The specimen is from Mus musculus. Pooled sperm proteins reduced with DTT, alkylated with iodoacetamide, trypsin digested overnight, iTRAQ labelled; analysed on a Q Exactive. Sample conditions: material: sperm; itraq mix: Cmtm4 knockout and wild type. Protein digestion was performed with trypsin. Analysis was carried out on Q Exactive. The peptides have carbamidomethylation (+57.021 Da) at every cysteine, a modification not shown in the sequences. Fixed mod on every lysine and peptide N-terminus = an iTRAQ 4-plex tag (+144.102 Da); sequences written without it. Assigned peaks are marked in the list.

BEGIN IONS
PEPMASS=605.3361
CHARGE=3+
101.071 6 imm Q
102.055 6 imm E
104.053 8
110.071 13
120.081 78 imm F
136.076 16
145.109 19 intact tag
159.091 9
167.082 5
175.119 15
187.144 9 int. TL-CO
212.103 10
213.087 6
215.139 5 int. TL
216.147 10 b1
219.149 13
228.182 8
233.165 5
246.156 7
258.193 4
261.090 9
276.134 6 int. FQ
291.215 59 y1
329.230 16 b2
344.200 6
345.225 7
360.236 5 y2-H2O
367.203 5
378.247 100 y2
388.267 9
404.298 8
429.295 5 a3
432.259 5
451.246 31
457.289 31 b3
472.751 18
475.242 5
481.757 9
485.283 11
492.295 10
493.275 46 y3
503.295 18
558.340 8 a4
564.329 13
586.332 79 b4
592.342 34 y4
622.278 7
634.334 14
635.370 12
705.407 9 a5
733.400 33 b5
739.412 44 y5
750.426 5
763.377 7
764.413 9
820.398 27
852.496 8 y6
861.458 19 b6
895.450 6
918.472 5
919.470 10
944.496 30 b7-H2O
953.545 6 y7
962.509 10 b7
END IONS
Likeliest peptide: AIQEFQTLFVDSK - very strong
Modifications: only the fixed ones; Precursor mass error: -0.0 ppm; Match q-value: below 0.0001; Source protein: Acyl-coenzyme A thioesterase THEM4 (Them4, Q3UUI3); Location: 77-89; Protein's organism: Mus musculus; Neutral mass: 1812.986 Da